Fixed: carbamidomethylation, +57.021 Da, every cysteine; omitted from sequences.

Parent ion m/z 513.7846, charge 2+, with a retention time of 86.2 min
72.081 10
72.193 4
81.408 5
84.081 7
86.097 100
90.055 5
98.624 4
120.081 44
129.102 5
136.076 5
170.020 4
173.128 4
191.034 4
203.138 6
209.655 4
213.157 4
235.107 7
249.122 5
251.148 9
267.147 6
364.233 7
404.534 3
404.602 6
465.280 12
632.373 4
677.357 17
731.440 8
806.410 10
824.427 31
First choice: IHLTPDFLA - confident, 99%
Formula: C49H75N11O13 | Calculated mass: 1025.5546 Da | Precursor mass error: +0.1 ppm | Explained intensity: 71% | From protein: Calcium-activated chloride channel regulator 1 (Clca1, Q9D7Z6) | Protein positions: 132-140
Assignments:
72.081 10 n/a
72.193 4 n/a
81.408 5 n/a
84.081 7 n/a
86.097 100 imm(L/I)
90.055 5 y1
98.624 4 n/a
120.081 44 imm(F)
129.102 5 n/a
136.076 5 n/a
170.020 4 n/a
173.128 4 n/a
191.034 4 n/a
203.138 6 y2
209.655 4 n/a
213.157 4 n/a
235.107 7 n/a
249.122 5 n/a
251.148 9 b2
267.147 6 n/a
364.233 7 b3
404.534 3 n/a
404.602 6 n/a
465.280 12 b4
632.373 4 n/a
677.357 17 b6
731.440 8 n/a
806.410 10 b7-H2O
824.427 31 b7

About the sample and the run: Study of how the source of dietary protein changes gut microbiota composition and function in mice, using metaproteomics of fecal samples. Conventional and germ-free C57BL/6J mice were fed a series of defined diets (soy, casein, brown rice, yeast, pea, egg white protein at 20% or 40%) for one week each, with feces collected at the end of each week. Proteolysis was carried out with trypsin. Instrument: Q Exactive HF, HCD.